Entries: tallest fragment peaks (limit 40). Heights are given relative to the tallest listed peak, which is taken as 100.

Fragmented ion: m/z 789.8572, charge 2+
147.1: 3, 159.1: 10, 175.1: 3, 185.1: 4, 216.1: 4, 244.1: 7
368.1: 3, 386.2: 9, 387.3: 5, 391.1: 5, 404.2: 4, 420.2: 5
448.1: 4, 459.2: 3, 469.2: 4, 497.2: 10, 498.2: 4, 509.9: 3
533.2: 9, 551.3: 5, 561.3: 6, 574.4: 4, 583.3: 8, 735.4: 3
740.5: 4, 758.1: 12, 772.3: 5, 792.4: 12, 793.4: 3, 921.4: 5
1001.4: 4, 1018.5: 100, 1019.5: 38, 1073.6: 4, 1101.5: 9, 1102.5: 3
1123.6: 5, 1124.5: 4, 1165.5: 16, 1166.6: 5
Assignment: GIGWM(ox)PEGSVEMNR (99%)
PTMs: oxidation on M5
Formula: C66H103N19O22S2
Precursor error: +2.0 ppm
Bond coverage: 7 of 13
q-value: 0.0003
Stretches of unproven order: G1-W4, S9-E11, M12-N13
Ions assigned:
175.1  y1+ +R
420.2  y3+ +MN
735.4  y6+ +SVE
792.4  y7+ +G
921.4  y8+ +E
1018.5  y9+ +P
509.9  y9++
1165.5  y10+ +M(ox)
583.3  y10++
561.3  b5+
1001.4  y9-NH3+
386.2  a4+
533.2  a5+
159.1  imm(W)
793.4  y7+ isotope
1019.5  y9+ isotope
1166.6  y10+ isotope

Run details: The sample comes from Homo sapiens. The enzyme used for digestion was trypsin. Recorded with HCD fragmentation (instrument: Orbitrap Fusion Lumos). Low-resolution MS/MS; allow 0.5 m/z on fragment masses.